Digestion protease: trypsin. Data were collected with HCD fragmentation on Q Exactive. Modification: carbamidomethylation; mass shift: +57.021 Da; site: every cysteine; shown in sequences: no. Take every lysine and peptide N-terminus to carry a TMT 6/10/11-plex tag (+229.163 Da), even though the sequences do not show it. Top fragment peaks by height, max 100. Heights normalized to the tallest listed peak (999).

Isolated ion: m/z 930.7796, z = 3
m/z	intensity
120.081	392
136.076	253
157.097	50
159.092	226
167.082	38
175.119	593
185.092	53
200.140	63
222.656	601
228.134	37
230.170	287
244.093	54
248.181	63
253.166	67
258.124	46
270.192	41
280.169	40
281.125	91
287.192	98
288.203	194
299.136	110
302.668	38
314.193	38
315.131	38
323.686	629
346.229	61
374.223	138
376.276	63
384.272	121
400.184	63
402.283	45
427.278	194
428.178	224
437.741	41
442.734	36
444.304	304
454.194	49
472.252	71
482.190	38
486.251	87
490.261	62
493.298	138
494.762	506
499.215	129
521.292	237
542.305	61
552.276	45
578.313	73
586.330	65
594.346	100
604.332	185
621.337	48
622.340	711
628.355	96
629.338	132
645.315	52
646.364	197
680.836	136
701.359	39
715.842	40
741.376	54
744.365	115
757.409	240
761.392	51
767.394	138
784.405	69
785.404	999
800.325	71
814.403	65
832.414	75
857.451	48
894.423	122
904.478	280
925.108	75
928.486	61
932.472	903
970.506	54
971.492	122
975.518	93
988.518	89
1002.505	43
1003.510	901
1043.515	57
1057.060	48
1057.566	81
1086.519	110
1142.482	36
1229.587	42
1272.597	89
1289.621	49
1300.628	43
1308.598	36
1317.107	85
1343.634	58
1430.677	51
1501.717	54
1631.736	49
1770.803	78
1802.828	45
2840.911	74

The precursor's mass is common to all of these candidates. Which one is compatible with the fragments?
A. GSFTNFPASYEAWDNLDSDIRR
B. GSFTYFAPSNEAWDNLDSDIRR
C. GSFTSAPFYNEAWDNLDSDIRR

B, GSFTYFAPSNEAWDNLDSDIRR. b and y ions that find a matching peak: 22 for A, 25 for B and 22 for C.

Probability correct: 0.99
Labelled peaks:
  785.404 b5
  932.472 b6
  1003.510 b7
  622.340 b4
  323.686 y5++
  222.656 y3++
  175.119 y1
  494.762 y8++
  120.081 immonium F
  444.304 y3
  230.170 tag ion
  904.478 a6
  136.076 immonium Y
  757.409 a5
  521.292 b3
  159.092 immonium W
  428.178 PSNE internal
  646.364 y5
  427.278 y3-NH3
  604.332 b4-H2O
  374.223 b2
  767.394 b5-H2O
  493.298 a3
  680.836 y11++
  629.338 y5-NH3
  499.215 SFTY internal
  894.423 y15++
  971.492 y8-NH3
  744.365 y6-NH3
  1086.519 y9-NH3
  299.136 PSN internal
  594.346 a4
  287.192 b1
  628.355 y5-H2O
  975.518 a7
  281.125 PSN-H2O internal
  1272.597 y10-NH3
  988.518 y8
  486.251 y8-NH3++
  1770.803 y15-NH3
  925.108 precursor-NH3+++
  472.252 SDIR internal
  200.140 NL-CO internal
  346.229 a2
  542.305 y4-NH3
  1343.634 y11-NH3
  244.093 NE internal
  1501.717 b12
  970.506 y8-H2O
  185.092 PS internal
  645.315 y10++
  761.392 y6
  1430.677 b11
  157.097 PS-CO internal
  1289.621 y10
  857.451 y7-NH3
  258.124 AW internal
  1802.828 b14
  552.276 y9++
  270.192 IR internal
  437.741 y7++
  280.169 y4++
  167.082 PS-H2O internal
  314.193 y2-NH3
  315.131 NEA internal
  228.134 NL internal